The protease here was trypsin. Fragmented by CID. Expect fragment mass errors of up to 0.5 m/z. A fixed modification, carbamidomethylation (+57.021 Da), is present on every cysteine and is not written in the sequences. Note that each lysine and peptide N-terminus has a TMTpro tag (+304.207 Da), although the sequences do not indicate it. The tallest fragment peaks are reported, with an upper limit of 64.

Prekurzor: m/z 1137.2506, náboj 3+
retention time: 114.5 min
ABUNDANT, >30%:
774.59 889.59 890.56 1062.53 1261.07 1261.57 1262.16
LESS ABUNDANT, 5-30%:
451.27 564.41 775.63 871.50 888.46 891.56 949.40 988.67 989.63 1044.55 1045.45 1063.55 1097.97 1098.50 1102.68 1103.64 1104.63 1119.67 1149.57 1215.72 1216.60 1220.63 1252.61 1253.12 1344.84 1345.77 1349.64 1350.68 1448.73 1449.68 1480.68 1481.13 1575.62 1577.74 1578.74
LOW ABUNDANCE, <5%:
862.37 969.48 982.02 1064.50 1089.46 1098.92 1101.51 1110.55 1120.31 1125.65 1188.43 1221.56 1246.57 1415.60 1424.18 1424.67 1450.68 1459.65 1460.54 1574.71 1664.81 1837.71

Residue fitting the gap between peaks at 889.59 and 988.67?
The distance between the peaks is 99.08, which fits the residue mass of valine (V), 99.07.

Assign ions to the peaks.
- b21++, 1261.57
- y5, 889.59
- y4, 774.59
- y5 isotope, 890.56
- b7, 1062.53
- y7, 1102.68
- b7 isotope, 1063.55
- y1, 451.27
- y4 isotope, 775.63
- b11, 1448.73
- b12, 1577.74
- y7 isotope, 1103.64
- b10, 1349.64
- b11 isotope, 1449.68
- y6, 988.67
- b12 isotope, 1578.74
- b9, 1220.63
- b18++, 1098.50
- b10 isotope, 1350.68
- b7-H2O, 1044.55
- y2, 564.41
- y5-H2O, 871.50
- y8, 1215.72
- y6 isotope, 989.63
- b8, 1149.57
- y8 isotope, 1216.60
- y9, 1344.84
- b6, 949.40
- b9 isotope, 1221.56
- b13, 1664.81
- y15++, 982.02
- b5, 862.37
- b16++, 969.48

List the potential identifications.
AEDNQSISAEVESGDTQELNVDPLLK (near certain)

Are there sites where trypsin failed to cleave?
None present.

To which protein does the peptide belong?
Isoform 3 of Ligand-dependent corepressor (LCOR, Q96JN0-3), residues 723 to 748.

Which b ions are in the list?
b5, b6, b7, b8, b9, b10, b11, b12, b13, b16, b18 and b21.